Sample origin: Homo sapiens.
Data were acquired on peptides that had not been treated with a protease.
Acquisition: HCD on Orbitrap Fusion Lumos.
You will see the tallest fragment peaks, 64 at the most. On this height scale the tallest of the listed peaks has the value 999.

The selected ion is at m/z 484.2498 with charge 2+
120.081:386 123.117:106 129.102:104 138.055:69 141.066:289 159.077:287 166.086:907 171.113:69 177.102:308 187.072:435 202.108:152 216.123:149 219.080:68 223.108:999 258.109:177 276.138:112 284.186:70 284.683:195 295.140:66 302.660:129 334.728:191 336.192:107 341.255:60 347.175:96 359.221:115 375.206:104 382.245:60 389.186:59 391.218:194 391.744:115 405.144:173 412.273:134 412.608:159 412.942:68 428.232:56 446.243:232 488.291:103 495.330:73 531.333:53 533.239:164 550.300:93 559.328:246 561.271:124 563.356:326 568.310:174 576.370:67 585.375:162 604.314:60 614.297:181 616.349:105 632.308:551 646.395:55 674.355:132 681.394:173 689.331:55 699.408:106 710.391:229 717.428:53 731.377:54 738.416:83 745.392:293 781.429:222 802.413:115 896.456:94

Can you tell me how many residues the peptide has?
The peptide has 9 residues.

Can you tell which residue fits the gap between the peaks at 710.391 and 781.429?
The gap amounts to 71.038; the matching residue is alanine (A) at residue mass 71.037.

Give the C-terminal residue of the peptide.
F (phenylalanine).

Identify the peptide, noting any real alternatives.
ADAM(+15.99)KVIGF (confidence 99%)

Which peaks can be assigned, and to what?
m/z 120.081: imm. F
m/z 159.077: a2
m/z 166.086: y1
m/z 171.113: internal IG
m/z 187.072: b2
m/z 219.080: internal AM(+15.99)
m/z 223.108: y2
m/z 258.109: b3
m/z 276.138: internal M(+15.99)K
m/z 336.192: y3
m/z 341.255: internal KVI
m/z 347.175: internal AM(+15.99)K
m/z 359.221: y7-CH4SO²⁺
m/z 375.206: internal M(+15.99)KV
m/z 391.218: y7²⁺
m/z 405.144: b4
m/z 446.243: internal AM(+15.99)KV
m/z 488.291: internal M(+15.99)KVI
m/z 533.239: b5
m/z 563.356: y5
m/z 568.310: b6-CH4SO
m/z 604.314: a6
m/z 614.297: b6-H2O
m/z 632.308: b6
m/z 646.395: y6-CH4SO
m/z 681.394: b7-CH4SO
m/z 710.391: y6
m/z 717.428: y7-CH4SO
m/z 738.416: b8-CH4SO
m/z 745.392: b7
m/z 781.429: y7
m/z 802.413: b8
m/z 896.456: y8

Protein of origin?
Unconventional myosin-Id (MYO1D, O94832), residues 251 to 259.

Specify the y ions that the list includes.
y1, y2, y3, y5, y6, y7 and y8.